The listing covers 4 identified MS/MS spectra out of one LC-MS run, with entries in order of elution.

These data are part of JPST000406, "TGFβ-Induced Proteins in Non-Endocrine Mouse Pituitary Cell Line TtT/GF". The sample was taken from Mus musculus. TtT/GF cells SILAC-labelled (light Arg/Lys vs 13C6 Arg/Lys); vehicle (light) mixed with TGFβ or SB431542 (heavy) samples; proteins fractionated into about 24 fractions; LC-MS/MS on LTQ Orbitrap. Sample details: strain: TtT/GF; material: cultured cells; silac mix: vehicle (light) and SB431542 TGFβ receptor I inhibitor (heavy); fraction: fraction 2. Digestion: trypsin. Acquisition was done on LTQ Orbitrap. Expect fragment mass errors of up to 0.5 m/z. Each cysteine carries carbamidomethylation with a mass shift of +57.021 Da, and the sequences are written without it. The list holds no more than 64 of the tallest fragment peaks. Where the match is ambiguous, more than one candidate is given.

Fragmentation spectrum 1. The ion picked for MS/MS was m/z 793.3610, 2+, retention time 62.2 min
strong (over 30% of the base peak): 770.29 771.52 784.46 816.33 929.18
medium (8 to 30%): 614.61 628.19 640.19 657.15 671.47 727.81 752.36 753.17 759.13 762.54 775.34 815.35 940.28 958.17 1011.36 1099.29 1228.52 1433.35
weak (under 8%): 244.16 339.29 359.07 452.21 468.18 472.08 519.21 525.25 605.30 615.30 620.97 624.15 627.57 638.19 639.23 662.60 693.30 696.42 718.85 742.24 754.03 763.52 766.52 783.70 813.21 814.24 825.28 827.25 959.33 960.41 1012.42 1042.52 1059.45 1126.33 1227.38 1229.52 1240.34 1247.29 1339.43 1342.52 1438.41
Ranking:
  GWDQGLLGMCEGEK(+6), 0.99
PTMs: a heavy SILAC label on K14; Calculated monoisotopic mass: 1584.7008 Da; Bonds covered: 11 of 13
Peak assignments: 468.18: y4, 628.19: y5, 759.13: y6, 816.33: y7, 929.18: y8, 1042.52: y9, 1099.29: y10, 1227.38: y11, 614.61: y11++, 1342.52: y12, 671.47: y12++, 359.07: b3, 657.15: b6, 770.29: b7, 827.25: b8, 958.17: b9, 1247.29: b11, 1433.35: b13, 639.23: b6-H2O, 640.19: b6-NH3, 752.36: b7-H2O, 940.28: b9-H2O, 784.46: parent-H2O++, 959.33: b9 M+1

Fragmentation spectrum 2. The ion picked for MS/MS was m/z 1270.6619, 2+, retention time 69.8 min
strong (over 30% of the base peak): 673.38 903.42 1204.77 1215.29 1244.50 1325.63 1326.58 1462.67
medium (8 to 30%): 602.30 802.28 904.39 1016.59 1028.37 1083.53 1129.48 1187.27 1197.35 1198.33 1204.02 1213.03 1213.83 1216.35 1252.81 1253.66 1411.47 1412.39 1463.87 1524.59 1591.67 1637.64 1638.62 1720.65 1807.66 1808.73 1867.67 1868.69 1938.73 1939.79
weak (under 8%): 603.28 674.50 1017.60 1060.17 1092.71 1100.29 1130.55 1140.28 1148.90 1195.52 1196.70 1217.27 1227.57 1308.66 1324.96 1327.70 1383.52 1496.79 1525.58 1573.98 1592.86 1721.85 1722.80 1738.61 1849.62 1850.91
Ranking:
  DQLQTFSEEHPVLLTEAPLNPR(+6), 0.99
PTMs: a heavy SILAC label on R22; Calculated monoisotopic mass: 2539.3014 Da; Bonds covered: 14 of 21
Peak assignments: 602.30: y5, 673.38: y6, 903.42: y8, 1016.59: y9, 1129.48: y10, 1325.63: y12, 1462.67: y13, 1591.67: y14, 1807.66: y16, 1028.37: y18++, 1092.71: y19++, 1148.90: y20++, 1213.03: y21++, 1215.29: b10, 1411.47: b12, 1524.59: b13, 1637.64: b14, 1738.61: b15, 1867.67: b16, 1938.73: b17, 1308.66: y12-NH3, 1083.53: y19-H2O++, 1204.02: y21-H2O++, 1060.17: b9-H2O, 1197.35: b10-H2O, 1198.33: b10-NH3, 1849.62: b16-H2O, 1850.91: b16-NH3, 1187.27: a10, 1383.52: a12, 802.28: y7 or b7-H2O, 1720.65: y15 or b15-H2O, 603.28: y5 M+1, 674.50: y6 M+1, 904.39: y8 M+1, 1017.60: y9 M+1, 1130.55: y10 M+1, 1216.35: b10 M+1, 1326.58: y12 M+1, 1412.39: b12 M+1, 1463.87: y13 M+1, 1525.58: b13 M+1, 1592.86: y14 M+1, 1638.62: b14 M+1, 1808.73: y16 M+1, 1868.69: b16 M+1, 1939.79: b17 M+1

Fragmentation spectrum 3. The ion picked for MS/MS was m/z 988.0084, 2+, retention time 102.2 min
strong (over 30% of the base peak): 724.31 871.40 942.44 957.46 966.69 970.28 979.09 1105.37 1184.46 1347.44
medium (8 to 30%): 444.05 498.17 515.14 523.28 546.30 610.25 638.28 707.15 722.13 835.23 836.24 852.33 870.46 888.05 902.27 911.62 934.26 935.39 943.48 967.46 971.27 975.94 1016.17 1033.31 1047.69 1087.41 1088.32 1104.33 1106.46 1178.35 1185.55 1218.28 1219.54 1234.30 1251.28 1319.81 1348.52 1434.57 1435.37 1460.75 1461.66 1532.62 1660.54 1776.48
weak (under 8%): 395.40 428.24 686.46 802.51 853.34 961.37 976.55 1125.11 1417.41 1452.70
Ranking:
  QWLIDTLYAFNSGAVDR(+6), 0.99
PTMs: a heavy SILAC label on R17; Calculated monoisotopic mass: 1973.9943 Da; Bonds covered: 8 of 16
Peak assignments: 610.25: y6, 724.31: y7, 871.40: y8, 942.44: y9, 1105.37: y10, 1434.57: y13, 428.24: b3, 870.46: b7, 1452.70: b12, 638.28: b5-H2O, 852.33: b7-H2O, 523.28: y5 or b4-H2O, 1087.41: b9-NH3 or y10-H2O, 979.09: parent-H2O++, 943.48: y9 M+1, 1106.46: y10 M+1

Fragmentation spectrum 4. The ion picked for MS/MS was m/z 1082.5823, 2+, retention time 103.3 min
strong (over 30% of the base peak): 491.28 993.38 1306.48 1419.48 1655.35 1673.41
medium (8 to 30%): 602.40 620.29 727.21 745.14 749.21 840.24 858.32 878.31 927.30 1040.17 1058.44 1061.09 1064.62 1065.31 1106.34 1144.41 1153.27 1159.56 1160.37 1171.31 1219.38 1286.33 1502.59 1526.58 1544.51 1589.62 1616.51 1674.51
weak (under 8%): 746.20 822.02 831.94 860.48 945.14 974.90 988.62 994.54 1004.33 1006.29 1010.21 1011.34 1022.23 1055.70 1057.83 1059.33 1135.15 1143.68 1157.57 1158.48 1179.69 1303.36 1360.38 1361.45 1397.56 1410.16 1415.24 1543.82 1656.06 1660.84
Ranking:
  MITSAAGIISLLDEEEPQLK(+6), 0.99
PTMs: a heavy SILAC label on K20; Calculated monoisotopic mass: 2163.1440 Da; Bonds covered: 11 of 19
Peak assignments: 491.28: y4, 620.29: y5, 749.21: y6, 878.31: y7, 993.38: y8, 1106.34: y9, 1219.38: y10, 1306.48: y11, 1419.48: y12, 1589.62: y14, 1660.84: y15, 745.14: b8, 858.32: b9, 945.14: b10, 1058.44: b11, 1171.31: b12, 1286.33: b13, 1544.51: b15, 1673.41: b16, 727.21: b8-H2O, 840.24: b9-H2O, 927.30: b10-H2O, 1040.17: b11-H2O, 1153.27: b12-H2O, 1397.56: b14-H2O, 1526.58: b15-H2O, 746.20: b8 M+1, 994.54: y8 M+1, 1059.33: b11 M+1, 1674.51: b16 M+1